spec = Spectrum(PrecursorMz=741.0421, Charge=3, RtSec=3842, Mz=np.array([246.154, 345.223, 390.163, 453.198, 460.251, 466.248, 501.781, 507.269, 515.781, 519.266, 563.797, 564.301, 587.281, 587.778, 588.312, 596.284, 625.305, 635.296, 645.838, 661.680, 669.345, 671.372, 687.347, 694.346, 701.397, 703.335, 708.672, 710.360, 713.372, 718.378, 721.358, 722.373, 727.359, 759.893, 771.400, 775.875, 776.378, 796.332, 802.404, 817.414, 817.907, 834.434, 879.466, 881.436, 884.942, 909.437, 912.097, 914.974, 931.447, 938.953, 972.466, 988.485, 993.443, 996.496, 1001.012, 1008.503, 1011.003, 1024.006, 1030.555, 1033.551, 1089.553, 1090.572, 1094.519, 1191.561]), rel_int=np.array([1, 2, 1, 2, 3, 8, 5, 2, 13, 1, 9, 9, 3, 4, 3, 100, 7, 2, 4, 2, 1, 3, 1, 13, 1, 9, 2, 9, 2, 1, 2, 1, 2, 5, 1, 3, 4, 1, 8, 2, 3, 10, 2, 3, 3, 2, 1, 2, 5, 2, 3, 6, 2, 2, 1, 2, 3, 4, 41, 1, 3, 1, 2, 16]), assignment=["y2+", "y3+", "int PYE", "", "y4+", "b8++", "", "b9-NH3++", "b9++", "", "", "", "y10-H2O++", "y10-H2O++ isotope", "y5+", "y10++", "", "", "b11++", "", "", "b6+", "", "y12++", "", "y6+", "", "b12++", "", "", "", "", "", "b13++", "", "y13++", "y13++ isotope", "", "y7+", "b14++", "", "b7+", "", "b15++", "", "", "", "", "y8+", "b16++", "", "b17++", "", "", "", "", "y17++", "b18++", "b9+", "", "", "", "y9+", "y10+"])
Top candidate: SLENKVYPVPYEVDQDVAR (0.99)
Chemical formula: C99H153N25O33
Calculated monoisotopic mass: 2220.1063 Da
Explained intensity: 78%
Backbone bonds with an ion: 14 of 18
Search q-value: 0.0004
Observed mass: 2220.104 Da
Residues the ladder does not order: S1-L2, E3-V6

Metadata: Protease: trypsin. Note that the data were acquired on LTQ Orbitrap Velos with CID fragmentation.